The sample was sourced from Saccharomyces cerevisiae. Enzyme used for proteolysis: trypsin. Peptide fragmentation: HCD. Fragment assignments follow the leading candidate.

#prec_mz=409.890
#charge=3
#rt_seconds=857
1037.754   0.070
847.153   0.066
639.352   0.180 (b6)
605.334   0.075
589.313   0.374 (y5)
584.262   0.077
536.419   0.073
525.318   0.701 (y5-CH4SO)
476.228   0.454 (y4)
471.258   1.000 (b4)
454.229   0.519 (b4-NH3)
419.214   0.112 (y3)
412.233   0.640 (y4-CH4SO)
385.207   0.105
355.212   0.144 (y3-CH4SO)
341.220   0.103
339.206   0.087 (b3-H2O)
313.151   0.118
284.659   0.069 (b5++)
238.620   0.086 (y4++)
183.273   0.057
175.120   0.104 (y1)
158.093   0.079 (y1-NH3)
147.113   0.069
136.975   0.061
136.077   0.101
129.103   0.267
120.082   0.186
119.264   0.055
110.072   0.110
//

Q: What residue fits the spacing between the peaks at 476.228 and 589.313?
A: The observed gap, 113.085, agrees with the residue mass of leucine or isoleucine (L/I), 113.084.

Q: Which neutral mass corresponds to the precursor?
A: The expression (m/z − 1.00728) × 3 evaluates to 1226.648 Da.

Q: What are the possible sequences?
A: KLDNPAIGPM[Oxidation]R [99%]

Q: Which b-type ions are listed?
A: b4, b5 and b6.

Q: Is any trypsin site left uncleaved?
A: Yes; the enzyme missed 1, after K1.